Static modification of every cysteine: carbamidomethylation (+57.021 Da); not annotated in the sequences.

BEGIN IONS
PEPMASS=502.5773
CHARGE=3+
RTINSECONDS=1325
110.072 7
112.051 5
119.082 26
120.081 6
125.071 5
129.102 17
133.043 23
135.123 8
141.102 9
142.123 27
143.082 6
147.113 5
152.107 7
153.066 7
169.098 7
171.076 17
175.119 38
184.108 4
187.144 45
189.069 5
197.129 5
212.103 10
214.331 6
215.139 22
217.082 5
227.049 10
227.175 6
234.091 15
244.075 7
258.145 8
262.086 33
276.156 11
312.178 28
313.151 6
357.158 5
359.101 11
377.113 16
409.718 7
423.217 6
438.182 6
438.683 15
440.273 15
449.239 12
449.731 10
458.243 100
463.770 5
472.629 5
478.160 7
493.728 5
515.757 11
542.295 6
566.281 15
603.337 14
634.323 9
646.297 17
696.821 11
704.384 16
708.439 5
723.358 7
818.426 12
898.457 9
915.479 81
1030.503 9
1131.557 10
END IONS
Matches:
1. ITCTDPNTYKHR: very strong
Chemical formula: C63H100N20O21S; Matched intensity: 70%; Backbone bonds with an ion: 11 of 11; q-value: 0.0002; Species: Mus musculus
Fragment annotation: 110.072: imm(H), 133.043: imm(C(cam)), 175.119: y1, 184.108: int. PN-CO, 187.144: a2, 197.129: b2-H2O, 212.103: int. PN, 215.139: b2, 217.082: int. TD, 234.091: int. TC-CO, 244.075: int. TC-H2O, 262.086: int. TC, 312.178: y2, 313.151: int. PNT, 357.158: b3-H2O, 359.101: int. CTD-H2O, 377.113: int. CTD, 409.718: y6^2, 440.273: y3, 449.239: y7-H2O^2, 449.731: y7-NH3^2, 458.243: y7^2, 478.160: int. TCTD, 515.757: y8^2, 566.281: y9^2, 603.337: y4, 646.297: y10^2, 696.821: y11^2, 704.384: y5, 818.426: y6, 898.457: y7-NH3, 915.479: y7, 1030.503: y8, 1131.557: y9

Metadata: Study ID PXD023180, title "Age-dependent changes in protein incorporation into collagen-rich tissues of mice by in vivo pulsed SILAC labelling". The specimen is from Mus musculus. The sample: treatment: pulsed SILAC heavy lysine diet. Cleaved with trypsin. Peptide fragmentation: HCD.